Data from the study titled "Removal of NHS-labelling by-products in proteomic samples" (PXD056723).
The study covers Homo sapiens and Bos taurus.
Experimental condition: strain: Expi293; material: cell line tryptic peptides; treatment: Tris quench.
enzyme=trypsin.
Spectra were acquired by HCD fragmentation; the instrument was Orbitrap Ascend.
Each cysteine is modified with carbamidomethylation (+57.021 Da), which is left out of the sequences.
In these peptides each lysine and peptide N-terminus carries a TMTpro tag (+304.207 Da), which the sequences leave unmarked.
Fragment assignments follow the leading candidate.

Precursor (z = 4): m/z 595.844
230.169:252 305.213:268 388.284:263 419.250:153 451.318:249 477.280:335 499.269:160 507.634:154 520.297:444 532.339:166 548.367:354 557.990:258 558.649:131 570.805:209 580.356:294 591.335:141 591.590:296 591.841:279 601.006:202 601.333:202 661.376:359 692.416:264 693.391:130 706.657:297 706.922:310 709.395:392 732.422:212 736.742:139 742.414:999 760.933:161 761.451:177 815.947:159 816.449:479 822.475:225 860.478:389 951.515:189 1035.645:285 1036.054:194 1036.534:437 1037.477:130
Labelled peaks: y1 at 451.318, y2 at 580.356, y3 at 709.395, y4 at 822.475, y5 at 951.515, y6++ at 692.416, y7++ at 760.933, y7+++ at 507.634, b1 at 419.250, b2 at 532.339, b3 at 661.376, b4 at 732.422, b5 at 860.478, b6++ at 499.269, b7+++ at 477.280, b8+++ at 520.297, b9+++ at 557.990, b10+++ at 601.006, y8-NH3++ at 816.449, b7-NH3++ at 706.922, prec-H2O++++ at 591.335, prec-NH3++++ at 591.590, whole tag at 305.213, prec-NH3++++ isotope at 591.841
Proposed peptides:
1) NLEAQHKELEEK (prob. 0.99)
Formula: C86[13C]21H177N21[15N]6O32
Backbone bonds with an ion: 11 of 11
Measured neutral mass: 2379.347 Da
Stretches of unproven order: none